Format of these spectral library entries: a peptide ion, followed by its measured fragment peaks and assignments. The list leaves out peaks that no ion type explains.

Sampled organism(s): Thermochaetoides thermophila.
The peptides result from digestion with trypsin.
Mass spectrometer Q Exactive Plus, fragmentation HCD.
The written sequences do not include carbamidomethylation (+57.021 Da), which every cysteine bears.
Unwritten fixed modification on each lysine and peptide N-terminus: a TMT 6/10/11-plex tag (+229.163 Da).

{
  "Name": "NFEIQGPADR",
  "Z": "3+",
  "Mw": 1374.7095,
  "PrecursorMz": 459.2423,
  "peak_mz": [102.055, 120.080, 158.092, 175.119, 214.155, 229.621, 230.170, 242.149, 273.119, 290.145, 313.155, 344.212, 361.182, 441.208, 463.286, 491.280, 498.229, 515.256, 592.328, 620.323, 625.304, 626.288, 643.315, 705.412, 733.407, 756.397],
  "I": [3, 8, 4, 22, 8, 8, 8, 3, 3, 4, 5, 20, 9, 3, 12, 41, 5, 54, 18, 100, 4, 21, 21, 5, 17, 4],
  "ion": ["imm(E)", "imm(F)", "y_1-NH3", "y_1", "internal-IQ-CO", "y_4++", "cleaved tag", "internal-IQ", "y_2-NH3", "y_2", "y_6-H2O++", "b_1", "y_3", "y_4-NH3", "a_2", "b_2", "y_5-NH3", "y_5", "a_3", "b_3", "y_6-H2O", "y_6-NH3", "y_6", "a_4", "b_4", "y_7"]
}
Confidence in the match: 99%